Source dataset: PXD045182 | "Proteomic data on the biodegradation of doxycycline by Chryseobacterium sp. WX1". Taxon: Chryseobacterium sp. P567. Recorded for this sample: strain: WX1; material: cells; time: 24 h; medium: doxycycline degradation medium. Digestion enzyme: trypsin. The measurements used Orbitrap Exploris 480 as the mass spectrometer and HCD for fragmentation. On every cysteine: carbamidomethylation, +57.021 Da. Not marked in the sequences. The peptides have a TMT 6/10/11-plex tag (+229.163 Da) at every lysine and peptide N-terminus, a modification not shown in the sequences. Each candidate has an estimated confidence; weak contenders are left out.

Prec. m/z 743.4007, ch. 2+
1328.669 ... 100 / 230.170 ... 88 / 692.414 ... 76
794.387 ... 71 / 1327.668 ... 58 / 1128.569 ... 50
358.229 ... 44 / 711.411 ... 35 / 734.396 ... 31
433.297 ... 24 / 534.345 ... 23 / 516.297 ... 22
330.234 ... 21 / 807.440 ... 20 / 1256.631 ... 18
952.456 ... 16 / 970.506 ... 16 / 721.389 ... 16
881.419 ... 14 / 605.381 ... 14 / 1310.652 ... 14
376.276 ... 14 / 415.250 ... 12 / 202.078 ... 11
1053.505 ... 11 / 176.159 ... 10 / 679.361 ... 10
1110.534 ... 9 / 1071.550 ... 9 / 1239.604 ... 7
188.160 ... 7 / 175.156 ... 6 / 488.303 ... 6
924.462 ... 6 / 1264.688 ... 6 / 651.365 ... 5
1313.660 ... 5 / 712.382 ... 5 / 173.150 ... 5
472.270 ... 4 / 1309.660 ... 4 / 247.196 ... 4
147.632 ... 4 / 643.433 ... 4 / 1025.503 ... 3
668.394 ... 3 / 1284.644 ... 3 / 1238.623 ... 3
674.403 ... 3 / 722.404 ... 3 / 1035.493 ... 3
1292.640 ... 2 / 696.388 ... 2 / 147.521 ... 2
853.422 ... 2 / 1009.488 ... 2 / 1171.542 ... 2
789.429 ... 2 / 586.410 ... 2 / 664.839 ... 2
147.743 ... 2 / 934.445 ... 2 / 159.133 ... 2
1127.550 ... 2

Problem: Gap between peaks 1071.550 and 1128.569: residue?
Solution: A gap of 57.019 fits glycine (G), residue mass 57.021.

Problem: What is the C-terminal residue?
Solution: That is lysine (K).

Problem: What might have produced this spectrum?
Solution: QGTYDSATGK (confidence 0.99)

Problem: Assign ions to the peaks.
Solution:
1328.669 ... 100 ? / 230.170 ... 88 whole tag / 692.414 ... 76 y5+
794.387 ... 71 b5+ / 1327.668 ... 58 ? / 1128.569 ... 50 y9+
358.229 ... 44 b1+ / 711.411 ... 35 ? / 734.396 ... 31 p-H2O++
433.297 ... 24 y2+ / 534.345 ... 23 y3+ / 516.297 ... 22 b3+
330.234 ... 21 a1+ / 807.440 ... 20 y6+ / 1256.631 ... 18 ?
952.456 ... 16 b7+ / 970.506 ... 16 y7+ / 721.389 ... 16 ?
881.419 ... 14 b6+ / 605.381 ... 14 y4+ / 1310.652 ... 14 ?
376.276 ... 14 y1+ / 415.250 ... 12 b2+ / 202.078 ... 11 ?
1053.505 ... 11 b8+ / 176.159 ... 10 ? / 679.361 ... 10 b4+
1110.534 ... 9 b9+ / 1071.550 ... 9 y8+ / 1239.604 ... 7 ?
188.160 ... 7 ? / 175.156 ... 6 ? / 488.303 ... 6 a3+
924.462 ... 6 a7+ / 1264.688 ... 6 ? / 651.365 ... 5 a4+
1313.660 ... 5 ? / 712.382 ... 5 ? / 173.150 ... 5 ?
472.270 ... 4 ? / 1309.660 ... 4 ? / 247.196 ... 4 ?
147.632 ... 4 ? / 643.433 ... 4 ? / 1025.503 ... 3 a8+
668.394 ... 3 ? / 1284.644 ... 3 ? / 1238.623 ... 3 ?
674.403 ... 3 y5-H2O+ / 722.404 ... 3 ? / 1035.493 ... 3 b8-H2O+
1292.640 ... 2 ? / 696.388 ... 2 ? / 147.521 ... 2 ?
853.422 ... 2 a6+ / 1009.488 ... 2 ? / 1171.542 ... 2 ?
789.429 ... 2 y6-H2O+ / 586.410 ... 2 ? / 664.839 ... 2 ?
147.743 ... 2 ? / 934.445 ... 2 b7-H2O+ / 159.133 ... 2 ?
1127.550 ... 2 ?

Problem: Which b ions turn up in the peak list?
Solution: b1, b2, b3, b4, b5, b6, b7, b8 and b9.

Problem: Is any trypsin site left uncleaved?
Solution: Missed sites: 0.

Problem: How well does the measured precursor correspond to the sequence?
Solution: -0.6 ppm, based on a calculated m/z of 743.4011.